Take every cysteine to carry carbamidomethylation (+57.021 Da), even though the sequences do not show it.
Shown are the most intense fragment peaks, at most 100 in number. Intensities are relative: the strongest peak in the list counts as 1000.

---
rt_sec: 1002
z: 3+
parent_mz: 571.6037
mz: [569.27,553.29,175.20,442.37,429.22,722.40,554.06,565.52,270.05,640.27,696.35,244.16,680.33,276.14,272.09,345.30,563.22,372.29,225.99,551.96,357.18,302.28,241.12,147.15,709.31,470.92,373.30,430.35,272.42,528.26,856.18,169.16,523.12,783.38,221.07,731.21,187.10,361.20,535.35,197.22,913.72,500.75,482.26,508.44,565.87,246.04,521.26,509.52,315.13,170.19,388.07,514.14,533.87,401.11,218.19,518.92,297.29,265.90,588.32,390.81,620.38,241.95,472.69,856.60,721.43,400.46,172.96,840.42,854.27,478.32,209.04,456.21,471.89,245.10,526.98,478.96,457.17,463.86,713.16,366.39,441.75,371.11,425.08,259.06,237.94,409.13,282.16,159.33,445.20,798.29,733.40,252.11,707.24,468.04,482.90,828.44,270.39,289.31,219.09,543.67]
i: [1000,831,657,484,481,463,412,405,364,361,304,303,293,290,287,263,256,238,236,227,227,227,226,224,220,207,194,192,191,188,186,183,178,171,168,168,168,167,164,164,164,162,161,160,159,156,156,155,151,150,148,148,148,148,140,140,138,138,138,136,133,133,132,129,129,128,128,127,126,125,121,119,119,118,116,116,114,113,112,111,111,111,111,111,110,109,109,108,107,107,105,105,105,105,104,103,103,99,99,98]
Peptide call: [+42.0106]-ARPSDASEGSGNNRPR
Reliability: 99%
Modifications: acetylation on the N-terminus
Chemical formula: C66H109N27O27
Intensity explained: 26%
Taxon: Prymnesium parvum
Residues the ladder does not order: A1-R2, P3-D5, S7-E8, G9-S10, G11-R14
Fragment assignments: 175.20 is y1+, 272.09 is y2+, 429.22 is y8++, 722.40 is y14++, 270.05 is b2+, 569.27 is b5+, 640.27 is b6+, 500.75 is b10++, 721.43 is b14++, 696.35 is y6-NH3+, 783.38 is y7-NH3+, 252.11 is b2-H2O+, 709.31 is b7-H2O+, 565.52 is parent-H2O+++

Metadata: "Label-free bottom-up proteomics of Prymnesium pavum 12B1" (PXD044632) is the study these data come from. The sample analysed here came from Prymnesium parvum. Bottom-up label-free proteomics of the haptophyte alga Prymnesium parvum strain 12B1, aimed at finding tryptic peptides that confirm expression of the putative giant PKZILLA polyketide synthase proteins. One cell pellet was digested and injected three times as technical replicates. Experimental condition: strain: 12B1; material: lyophilized cell pellet; extract: tryptic peptides (urea/SDS lysate). Digestion enzyme: trypsin. Recorded with HCD fragmentation (instrument: Orbitrap Fusion). Fragment m/z values are accurate only to about 0.5.